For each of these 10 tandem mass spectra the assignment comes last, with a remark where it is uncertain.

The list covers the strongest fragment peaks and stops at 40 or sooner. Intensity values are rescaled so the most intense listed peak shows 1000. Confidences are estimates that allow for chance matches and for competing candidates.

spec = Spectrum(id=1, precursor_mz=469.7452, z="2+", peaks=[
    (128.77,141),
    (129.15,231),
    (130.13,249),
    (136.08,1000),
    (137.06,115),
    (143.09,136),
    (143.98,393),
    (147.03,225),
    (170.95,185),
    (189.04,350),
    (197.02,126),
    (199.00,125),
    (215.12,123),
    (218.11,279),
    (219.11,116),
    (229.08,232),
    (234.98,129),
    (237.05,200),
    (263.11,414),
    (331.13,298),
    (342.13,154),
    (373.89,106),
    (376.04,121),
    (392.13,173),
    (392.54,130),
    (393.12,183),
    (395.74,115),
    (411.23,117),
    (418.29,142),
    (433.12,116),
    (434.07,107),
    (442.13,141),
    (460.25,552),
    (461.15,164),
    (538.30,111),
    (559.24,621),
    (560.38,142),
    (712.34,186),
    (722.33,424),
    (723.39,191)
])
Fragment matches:
| m/z | ion |
|---|---|
| 136.08 | imm. Y |
| 147.03 | y1 |
| 189.04 | a2 |
| 199.00 | b2-H2O |
| 218.11 | y2 |
| 331.13 | y3 |
| 460.25 | y4 |
| 559.24 | y5 |
| 560.38 | y5 13C |
| 722.33 | y6 |
| 723.39 | y6 13C |
ID: DTYVELAK
Reliability: almost certain
Monoisotopic mass: 937.4757 Da

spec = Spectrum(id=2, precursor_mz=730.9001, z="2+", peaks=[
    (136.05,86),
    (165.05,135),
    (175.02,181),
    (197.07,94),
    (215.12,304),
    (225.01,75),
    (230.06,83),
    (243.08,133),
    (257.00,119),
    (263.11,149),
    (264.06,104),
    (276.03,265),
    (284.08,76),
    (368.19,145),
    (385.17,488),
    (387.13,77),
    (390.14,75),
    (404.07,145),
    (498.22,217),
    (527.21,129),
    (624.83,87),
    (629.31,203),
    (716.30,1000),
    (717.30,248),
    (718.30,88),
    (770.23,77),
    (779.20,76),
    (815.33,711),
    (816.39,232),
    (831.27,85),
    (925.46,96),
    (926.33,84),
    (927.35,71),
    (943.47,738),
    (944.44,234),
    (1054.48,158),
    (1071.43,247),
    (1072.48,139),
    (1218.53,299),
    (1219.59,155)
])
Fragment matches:
| m/z | ion |
|---|---|
| 175.02 | y1 |
| 215.12 | a2 |
| 225.01 | b2-H2O |
| 243.08 | b2 |
| 368.19 | y3-NH3 |
| 385.17 | y3 |
| 390.14 | b3 |
| 498.22 | y4 |
| 527.21 | y9-H2O++ |
| 629.31 | y5 |
| 716.30 | y6 |
| 717.30 | y6 13C |
| 815.33 | y7 |
| 816.39 | y7 13C |
| 925.46 | y8-H2O |
| 943.47 | y8 |
| 944.44 | y8 13C |
| 1054.48 | y9-NH3 |
| 1071.43 | y9 |
| 1072.48 | y9 13C |
| 1218.53 | y10 |
| 1219.59 | y10 13C |
ID: EIFQQVSMLPLR
Reliability: almost certain
Monoisotopic mass: 1459.7857 Da

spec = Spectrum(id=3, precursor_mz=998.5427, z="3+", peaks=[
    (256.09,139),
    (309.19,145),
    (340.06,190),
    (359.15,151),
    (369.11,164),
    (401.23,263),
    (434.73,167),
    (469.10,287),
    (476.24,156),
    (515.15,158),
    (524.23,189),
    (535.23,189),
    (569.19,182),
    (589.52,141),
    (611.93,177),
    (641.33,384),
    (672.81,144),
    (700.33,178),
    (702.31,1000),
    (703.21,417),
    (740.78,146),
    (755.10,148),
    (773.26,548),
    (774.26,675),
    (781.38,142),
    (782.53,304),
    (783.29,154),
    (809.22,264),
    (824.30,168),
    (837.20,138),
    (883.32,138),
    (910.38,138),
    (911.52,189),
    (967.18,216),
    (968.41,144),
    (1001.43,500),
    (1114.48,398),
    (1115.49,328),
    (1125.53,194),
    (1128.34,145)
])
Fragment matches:
| m/z | ion |
|---|---|
| 256.09 | b3 |
| 369.11 | b8++ |
| 476.24 | y4 |
| 611.93 | b13++ |
| 702.31 | y6 |
| 703.21 | y6 13C |
| 773.26 | y7 |
| 1001.43 | y9 |
| 1114.48 | y10 |
| 1115.49 | y10 13C |
| 1125.53 | b12 |
ID: SAPAPVTLMVTGPLTTVATALDIAPEIESK
Reliability: highly likely
Monoisotopic mass: 2992.6042 Da

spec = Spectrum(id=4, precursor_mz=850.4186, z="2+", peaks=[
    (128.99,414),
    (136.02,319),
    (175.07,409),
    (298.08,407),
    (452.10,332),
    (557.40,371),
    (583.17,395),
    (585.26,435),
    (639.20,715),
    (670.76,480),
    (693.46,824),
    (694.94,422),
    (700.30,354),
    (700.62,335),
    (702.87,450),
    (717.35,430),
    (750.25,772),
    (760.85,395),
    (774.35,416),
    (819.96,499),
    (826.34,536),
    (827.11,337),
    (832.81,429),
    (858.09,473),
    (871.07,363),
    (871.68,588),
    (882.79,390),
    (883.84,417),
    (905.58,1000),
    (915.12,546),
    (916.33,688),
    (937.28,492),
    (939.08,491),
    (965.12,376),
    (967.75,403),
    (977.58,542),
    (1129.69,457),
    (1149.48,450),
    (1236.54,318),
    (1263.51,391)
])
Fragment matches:
| m/z | ion |
|---|---|
| 136.02 | imm. Y |
| 175.07 | y1 |
| 585.26 | y5 |
| 750.25 | b6-H2O |
| 1149.48 | y10 |
| 1263.51 | y11 |
ID: IC[Carbamidomethyl]YNC[Carbamidomethyl]GAYLPSLIR
Reliability: highly likely
Monoisotopic mass: 1698.8222 Da

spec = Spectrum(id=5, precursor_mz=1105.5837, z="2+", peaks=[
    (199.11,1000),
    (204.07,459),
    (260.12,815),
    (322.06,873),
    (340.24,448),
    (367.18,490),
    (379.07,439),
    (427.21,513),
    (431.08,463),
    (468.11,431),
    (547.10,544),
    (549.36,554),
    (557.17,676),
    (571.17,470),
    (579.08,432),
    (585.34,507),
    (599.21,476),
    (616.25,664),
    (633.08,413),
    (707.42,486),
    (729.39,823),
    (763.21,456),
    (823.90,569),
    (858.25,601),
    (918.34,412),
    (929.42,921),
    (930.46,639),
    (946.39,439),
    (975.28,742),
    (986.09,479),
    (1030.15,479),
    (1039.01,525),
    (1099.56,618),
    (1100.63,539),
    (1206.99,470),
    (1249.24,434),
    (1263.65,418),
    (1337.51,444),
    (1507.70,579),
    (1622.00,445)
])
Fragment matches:
| m/z | ion |
|---|---|
| 199.11 | a2 |
| 260.12 | y2 |
| 367.18 | b4-H2O |
| 616.25 | y5 |
| 729.39 | y6 |
| 929.42 | y8 |
| 930.46 | y8 13C |
| 1099.56 | y10 |
| 1100.63 | y10 13C |
ID: LLSAYGIDDYGLAELQDILK
Reliability: highly likely
Monoisotopic mass: 2209.1518 Da

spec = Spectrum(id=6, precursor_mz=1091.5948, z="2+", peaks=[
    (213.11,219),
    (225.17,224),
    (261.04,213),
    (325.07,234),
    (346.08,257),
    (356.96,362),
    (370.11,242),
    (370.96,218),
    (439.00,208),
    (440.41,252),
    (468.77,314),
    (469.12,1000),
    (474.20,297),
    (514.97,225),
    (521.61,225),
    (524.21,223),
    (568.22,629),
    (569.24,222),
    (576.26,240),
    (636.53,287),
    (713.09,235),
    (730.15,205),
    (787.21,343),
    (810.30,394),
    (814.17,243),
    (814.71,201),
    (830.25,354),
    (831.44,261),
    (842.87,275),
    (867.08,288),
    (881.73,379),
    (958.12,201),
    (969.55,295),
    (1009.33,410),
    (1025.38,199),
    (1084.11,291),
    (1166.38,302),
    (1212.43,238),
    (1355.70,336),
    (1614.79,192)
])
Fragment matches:
| m/z | ion |
|---|---|
| 213.11 | a2 |
| 370.11 | b3 |
| 469.12 | b4 |
| 568.22 | b5 |
| 810.30 | b7-H2O |
| 830.25 | y7 |
| 1614.79 | y14 |
ID: [Gln->pyro-Glu]-QEEVVLFSPNLLMLQLPTK
Reliability: about even

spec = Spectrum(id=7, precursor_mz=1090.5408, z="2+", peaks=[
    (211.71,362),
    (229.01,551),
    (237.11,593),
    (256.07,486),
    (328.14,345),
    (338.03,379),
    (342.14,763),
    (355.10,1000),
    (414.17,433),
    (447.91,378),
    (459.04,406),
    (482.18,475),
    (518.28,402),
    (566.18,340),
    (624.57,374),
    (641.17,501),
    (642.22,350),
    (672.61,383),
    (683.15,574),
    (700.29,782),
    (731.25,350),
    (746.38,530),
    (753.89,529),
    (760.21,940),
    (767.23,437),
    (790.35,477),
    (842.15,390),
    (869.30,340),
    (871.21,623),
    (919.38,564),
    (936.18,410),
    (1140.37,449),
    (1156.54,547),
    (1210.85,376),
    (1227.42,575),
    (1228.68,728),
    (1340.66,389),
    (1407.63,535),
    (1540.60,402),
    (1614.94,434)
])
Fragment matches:
| m/z | ion |
|---|---|
| 237.11 | a2 |
| 700.29 | y6 |
| 1156.54 | y10 |
| 1227.42 | y11 |
| 1340.66 | y12 |
| 1540.60 | y14 |
ID: TYNNFAELADIVELVDEPK
Reliability: highly likely
Monoisotopic mass: 2179.0685 Da

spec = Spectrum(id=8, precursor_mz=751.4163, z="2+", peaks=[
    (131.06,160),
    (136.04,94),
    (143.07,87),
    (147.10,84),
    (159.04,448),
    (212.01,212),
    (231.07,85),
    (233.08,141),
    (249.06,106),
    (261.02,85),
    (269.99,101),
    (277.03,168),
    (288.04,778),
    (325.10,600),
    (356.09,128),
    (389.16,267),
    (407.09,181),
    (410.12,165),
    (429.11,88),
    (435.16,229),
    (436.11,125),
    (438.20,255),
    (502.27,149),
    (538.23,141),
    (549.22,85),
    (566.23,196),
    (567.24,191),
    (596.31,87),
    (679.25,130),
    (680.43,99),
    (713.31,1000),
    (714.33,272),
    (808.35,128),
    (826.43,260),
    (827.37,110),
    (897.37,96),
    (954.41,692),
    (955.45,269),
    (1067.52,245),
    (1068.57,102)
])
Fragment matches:
| m/z | ion |
|---|---|
| 131.06 | a2 |
| 147.10 | y1 |
| 159.04 | b2 |
| 269.99 | b3-H2O |
| 288.04 | b3 |
| 389.16 | y3 |
| 407.09 | a4 |
| 435.16 | b4 |
| 502.27 | y4 |
| 713.31 | y6 |
| 714.33 | y6 13C |
| 826.43 | y7 |
| 827.37 | y7 13C |
| 897.37 | y8 |
| 954.41 | y9 |
| 955.45 | y9 13C |
| 1067.52 | y10 |
| 1068.57 | y10 13C |
ID: SAEFIGALPNIIEK
Reliability: almost certain
Monoisotopic mass: 1500.8188 Da

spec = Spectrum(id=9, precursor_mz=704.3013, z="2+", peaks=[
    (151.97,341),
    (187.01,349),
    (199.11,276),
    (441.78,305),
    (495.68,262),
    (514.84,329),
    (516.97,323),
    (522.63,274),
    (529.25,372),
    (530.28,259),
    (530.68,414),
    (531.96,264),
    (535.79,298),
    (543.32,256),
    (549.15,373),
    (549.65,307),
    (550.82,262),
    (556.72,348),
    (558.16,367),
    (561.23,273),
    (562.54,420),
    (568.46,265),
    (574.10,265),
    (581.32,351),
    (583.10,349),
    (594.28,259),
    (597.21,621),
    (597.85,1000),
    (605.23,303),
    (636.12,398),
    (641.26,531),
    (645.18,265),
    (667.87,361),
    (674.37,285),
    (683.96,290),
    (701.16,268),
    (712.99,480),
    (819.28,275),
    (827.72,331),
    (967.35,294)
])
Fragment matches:
| m/z | ion |
|---|---|
| 187.01 | a2 |
| 597.21 | y10++ |
| 605.23 | y5 |
| 674.37 | a6 |
| 967.35 | y8 |
ID: DVPENM[Oxidation]TDDVEK
Reliability: highly likely
Monoisotopic mass: 1406.5871 Da

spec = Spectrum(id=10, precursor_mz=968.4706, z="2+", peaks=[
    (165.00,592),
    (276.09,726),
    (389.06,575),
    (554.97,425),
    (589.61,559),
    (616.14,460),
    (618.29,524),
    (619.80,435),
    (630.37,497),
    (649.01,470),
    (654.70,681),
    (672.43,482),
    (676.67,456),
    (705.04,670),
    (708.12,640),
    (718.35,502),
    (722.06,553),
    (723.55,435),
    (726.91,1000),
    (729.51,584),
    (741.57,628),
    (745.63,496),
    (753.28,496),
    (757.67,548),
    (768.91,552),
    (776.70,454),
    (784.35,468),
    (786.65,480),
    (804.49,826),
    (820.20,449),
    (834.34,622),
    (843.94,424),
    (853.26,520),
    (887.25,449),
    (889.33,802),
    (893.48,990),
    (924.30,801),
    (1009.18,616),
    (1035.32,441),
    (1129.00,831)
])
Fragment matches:
| m/z | ion |
|---|---|
| 276.09 | b2 |
| 389.06 | b3 |
| 820.20 | b7 |
ID: M[Oxidation]QLTTTQLDNSNIDTPK
Reliability: highly likely
Monoisotopic mass: 1934.9255 Da

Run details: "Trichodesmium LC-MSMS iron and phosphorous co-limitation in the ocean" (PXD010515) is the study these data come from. Derived from Trichodesmium erythraeum IMS101. Sample details: strain: IMS101. Proteolytic enzyme: trypsin. The mass spectrometer was Orbitrap Fusion. Low-resolution MS/MS; allow 0.5 m/z on fragment masses.